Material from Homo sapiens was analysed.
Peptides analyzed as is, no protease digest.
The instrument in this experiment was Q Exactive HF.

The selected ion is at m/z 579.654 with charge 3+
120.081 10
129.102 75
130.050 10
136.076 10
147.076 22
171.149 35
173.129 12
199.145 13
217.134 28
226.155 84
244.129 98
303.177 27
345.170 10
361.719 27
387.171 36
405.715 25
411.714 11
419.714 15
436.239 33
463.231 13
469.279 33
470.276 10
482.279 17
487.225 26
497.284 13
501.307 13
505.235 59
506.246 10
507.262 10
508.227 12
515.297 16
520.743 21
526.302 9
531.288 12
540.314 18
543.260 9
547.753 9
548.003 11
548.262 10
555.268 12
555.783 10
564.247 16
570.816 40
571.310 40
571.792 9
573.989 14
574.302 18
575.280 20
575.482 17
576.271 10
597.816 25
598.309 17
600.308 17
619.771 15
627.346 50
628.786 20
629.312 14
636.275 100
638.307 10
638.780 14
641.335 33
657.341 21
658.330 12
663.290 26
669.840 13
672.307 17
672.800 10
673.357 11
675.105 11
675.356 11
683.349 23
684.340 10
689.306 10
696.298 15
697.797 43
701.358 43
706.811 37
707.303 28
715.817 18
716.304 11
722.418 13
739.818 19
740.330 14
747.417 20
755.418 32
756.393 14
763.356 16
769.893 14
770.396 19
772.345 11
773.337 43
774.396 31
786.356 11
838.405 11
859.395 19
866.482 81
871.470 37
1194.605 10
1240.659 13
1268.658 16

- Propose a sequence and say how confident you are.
  SGPVRSGPKPFSAPKPQ, 99%

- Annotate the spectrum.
  Imm-F: 120.081
y1-NH3: 130.050
y1: 147.076
y2: 244.129
y8 2+: 436.239
y4: 469.279
internal-PKPF: 470.276
b10 2+: 482.279
b5: 497.284
y5: 540.314
parent-NH3 3+: 573.989
y6: 627.346
b7: 641.335
b15 2+: 747.417
y7-H2O: 756.393
b9: 866.482
y8: 871.470
y12: 1240.659
b13: 1268.658
Probably co-isolated: SQRDLTHSDSESSLHMSDRQ (4+, m/z 579.76): y2 303.177, b4 487.225, y4 505.235, b5 600.308, y5 636.275, b6 701.358, y6 773.337